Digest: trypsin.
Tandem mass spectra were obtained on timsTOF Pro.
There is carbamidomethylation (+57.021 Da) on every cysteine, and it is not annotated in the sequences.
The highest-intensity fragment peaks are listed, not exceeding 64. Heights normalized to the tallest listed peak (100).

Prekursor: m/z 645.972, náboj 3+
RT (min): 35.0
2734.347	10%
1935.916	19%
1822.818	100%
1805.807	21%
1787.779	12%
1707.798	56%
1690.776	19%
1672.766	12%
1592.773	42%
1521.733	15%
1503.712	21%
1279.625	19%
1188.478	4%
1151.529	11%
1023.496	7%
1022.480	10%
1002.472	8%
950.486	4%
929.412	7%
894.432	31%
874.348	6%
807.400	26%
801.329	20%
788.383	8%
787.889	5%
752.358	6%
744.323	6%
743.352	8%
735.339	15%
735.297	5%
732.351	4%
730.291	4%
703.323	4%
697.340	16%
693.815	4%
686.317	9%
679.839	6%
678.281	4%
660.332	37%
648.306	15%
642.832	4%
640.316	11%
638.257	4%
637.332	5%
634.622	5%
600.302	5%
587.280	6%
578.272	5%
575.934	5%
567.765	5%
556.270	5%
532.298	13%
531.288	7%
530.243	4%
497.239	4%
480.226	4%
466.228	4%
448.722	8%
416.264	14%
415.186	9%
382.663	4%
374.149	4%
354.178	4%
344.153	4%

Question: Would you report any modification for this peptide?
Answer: No reportable modification.

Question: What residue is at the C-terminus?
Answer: R, arginine.

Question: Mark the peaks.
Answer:
- 416.264: y(3)
- 531.288: y(4)
- 660.332: y(5)
- 807.400: y(6)
- 894.432: y(7)
- 1022.480: y(8)
- 1151.529: y(9)
- 1279.625: y(10)
- 640.316: y(10)^2
- 697.340: y(11)^2
- 1521.733: y(12)
- 1592.773: y(13)
- 1707.798: y(14)
- 1822.818: y(15)
- 415.186: b(4)
- 703.323: b(12)^2
- 567.765: y(9)-NH3^2
- 1503.712: y(12)-H2O
- 752.358: y(12)-H2O^2
- 787.889: y(13)-H2O^2
- 788.383: y(13)-NH3^2
- 1690.776: y(14)-NH3
- 1805.807: y(15)-NH3
- 1935.916: p

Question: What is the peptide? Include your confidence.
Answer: IDDAQNKEQSFEDQIR, 0.99

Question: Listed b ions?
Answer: b4 and b12.

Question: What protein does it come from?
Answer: Tropomyosin (KXQ929_LOCUS16265, A0A819B6V5, Adineta steineri), residues 198 to 213 (not unique: other genes encoding it, 2).

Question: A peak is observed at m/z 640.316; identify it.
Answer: Identity of m/z 640.316: y(10)^2 - the last 10 residues (KEQSFEDQIR), charge 2+.

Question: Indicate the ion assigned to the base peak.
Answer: At m/z 1822.818 the ion is y(15), which denotes the last 15 residues (DDAQNKEQSFEDQIR), charge 1+.